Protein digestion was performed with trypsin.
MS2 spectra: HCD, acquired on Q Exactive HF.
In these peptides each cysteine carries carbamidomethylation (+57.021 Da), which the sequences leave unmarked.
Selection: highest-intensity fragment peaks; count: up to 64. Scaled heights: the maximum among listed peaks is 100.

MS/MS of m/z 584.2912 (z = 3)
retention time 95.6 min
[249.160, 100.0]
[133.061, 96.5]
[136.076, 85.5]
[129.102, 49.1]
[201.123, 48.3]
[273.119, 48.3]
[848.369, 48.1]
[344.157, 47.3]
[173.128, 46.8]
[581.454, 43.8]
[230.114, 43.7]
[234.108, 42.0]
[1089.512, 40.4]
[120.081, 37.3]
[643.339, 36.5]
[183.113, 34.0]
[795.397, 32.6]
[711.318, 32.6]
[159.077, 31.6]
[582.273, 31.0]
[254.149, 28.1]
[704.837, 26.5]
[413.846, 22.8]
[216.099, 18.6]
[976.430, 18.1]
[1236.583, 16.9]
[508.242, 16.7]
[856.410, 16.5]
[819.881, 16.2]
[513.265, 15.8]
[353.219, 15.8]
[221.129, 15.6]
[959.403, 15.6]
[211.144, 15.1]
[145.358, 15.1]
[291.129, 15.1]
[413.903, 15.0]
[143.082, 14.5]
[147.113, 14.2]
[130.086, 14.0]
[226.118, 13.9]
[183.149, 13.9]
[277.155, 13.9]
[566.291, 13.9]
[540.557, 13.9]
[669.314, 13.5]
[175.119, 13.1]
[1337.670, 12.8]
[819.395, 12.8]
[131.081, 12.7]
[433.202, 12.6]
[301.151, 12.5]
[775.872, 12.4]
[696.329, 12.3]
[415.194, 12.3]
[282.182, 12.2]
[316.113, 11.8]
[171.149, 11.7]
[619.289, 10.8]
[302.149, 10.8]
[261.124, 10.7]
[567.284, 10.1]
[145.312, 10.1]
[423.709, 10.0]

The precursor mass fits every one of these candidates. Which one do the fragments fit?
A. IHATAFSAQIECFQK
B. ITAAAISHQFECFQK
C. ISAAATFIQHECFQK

C, i.e. ISAAATFIQHECFQK. Matched b and y ion counts: 4 for A, 4 for B and 12 for C.

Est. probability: 99%
Fragment assignments:
immonium F: 120.081
y1-H2O: 129.102
y1-NH3: 130.086
y1: 147.113
a2: 173.128
b2-H2O: 183.113
b2: 201.123
internal-SAA: 230.114
b3-H2O: 254.149
internal-SAAA: 301.151
y4: 582.273
y10^2: 669.314
y11-NH3^2: 696.329
y11^2: 704.837
y5: 711.318
y13^2: 775.872
y14^2: 819.395
y6: 848.369
y7-NH3: 959.403
y7: 976.430
y8: 1089.512
y9: 1236.583